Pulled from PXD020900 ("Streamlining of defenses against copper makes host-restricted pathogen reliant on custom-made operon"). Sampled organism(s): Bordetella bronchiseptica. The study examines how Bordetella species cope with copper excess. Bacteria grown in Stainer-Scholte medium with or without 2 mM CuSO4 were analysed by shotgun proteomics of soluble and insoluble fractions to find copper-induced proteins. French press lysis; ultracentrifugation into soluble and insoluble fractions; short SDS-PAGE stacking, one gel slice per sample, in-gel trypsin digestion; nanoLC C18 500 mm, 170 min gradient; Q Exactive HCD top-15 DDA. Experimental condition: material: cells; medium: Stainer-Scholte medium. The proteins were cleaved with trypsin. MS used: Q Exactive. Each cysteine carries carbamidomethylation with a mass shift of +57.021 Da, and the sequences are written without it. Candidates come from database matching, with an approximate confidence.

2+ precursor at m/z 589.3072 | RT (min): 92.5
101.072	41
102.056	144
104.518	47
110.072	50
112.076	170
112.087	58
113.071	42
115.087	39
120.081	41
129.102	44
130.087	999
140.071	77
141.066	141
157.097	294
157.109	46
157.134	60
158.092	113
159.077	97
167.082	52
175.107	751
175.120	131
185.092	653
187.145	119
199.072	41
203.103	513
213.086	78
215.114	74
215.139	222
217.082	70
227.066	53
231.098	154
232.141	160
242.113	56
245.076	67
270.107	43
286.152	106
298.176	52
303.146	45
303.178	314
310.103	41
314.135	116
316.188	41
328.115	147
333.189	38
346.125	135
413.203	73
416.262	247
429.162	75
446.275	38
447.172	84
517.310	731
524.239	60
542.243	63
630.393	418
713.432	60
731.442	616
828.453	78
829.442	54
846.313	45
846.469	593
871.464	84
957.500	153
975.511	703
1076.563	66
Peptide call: TTEDTLTIAGR (confident, 99%)
PTMs: none
Formula: C48H84N14O20
Calculated mass: 1176.5986 Da
Mass error: +1.0 ppm
Intensity explained: 75%
Bond coverage: 10 of 10
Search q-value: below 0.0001
Organism: Bordetella bronchiseptica
Measured neutral mass: 1176.600 Da
Peak annotations:
immonium E	102.056
immonium R-NH3	112.087
y1-H2O	157.109
y1-NH3	158.092
a2	175.107
y1	175.120
b2-H2O	185.092
TL-CO internal	187.145
DT-H2O internal	199.072
b2	203.103
TE-H2O internal	213.086
y2-NH3	215.114
TL internal	215.139
DT internal	217.082
ED-H2O internal	227.066
TE internal	231.098
y2	232.141
ED internal	245.076
y3-NH3	286.152
TLT-H2O internal	298.176
y3	303.178
b3-H2O	314.135
TLT internal	316.188
TED-H2O internal	328.115
TED internal	346.125
y4	416.262
b4-H2O	429.162
b4	447.172
y5	517.310
y6	630.393
y7-H2O	713.432
y7	731.442
y8-H2O	828.453
y8-NH3	829.442
y8	846.469
y9-H2O	957.500
y9	975.511
y10	1076.563